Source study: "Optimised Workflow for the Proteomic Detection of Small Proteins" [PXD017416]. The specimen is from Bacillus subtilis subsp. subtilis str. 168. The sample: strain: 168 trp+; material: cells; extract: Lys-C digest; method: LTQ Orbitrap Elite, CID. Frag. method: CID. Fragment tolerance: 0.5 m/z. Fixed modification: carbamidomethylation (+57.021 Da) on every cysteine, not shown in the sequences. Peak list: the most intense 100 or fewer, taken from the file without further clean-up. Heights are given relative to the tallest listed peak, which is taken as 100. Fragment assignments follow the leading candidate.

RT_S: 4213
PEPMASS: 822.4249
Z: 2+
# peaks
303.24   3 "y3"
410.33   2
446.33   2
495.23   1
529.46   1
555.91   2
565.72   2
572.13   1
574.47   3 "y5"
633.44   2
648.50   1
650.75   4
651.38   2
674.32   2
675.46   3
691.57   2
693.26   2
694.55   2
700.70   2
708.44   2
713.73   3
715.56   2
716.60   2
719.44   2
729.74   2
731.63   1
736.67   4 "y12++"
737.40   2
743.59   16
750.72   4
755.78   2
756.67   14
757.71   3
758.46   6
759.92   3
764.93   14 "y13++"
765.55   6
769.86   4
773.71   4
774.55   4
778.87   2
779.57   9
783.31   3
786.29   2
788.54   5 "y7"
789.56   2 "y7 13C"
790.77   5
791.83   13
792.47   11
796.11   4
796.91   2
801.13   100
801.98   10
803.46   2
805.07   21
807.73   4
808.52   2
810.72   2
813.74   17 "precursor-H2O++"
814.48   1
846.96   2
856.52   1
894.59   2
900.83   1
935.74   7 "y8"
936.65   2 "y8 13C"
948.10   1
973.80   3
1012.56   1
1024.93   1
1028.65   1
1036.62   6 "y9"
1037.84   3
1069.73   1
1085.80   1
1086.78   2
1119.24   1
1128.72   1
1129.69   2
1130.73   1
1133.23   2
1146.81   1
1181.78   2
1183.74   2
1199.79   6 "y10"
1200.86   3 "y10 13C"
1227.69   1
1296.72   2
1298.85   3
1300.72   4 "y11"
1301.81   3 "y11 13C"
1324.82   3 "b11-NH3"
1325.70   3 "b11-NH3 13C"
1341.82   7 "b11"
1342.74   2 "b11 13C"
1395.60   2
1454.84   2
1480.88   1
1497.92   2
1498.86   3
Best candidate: DGK(+43.01)TYTFTIRDGVK [45%]; else (+43.01)-DGKTYTFTIRDGVK [40%]
Too few site-determining ions to place the modification firmly.
Protein: Oligopeptide-binding protein OppA (oppA, P24141)
Position in protein: 96-109
Species: Bacillus subtilis
Precursor neutral mass: 1642.835 Da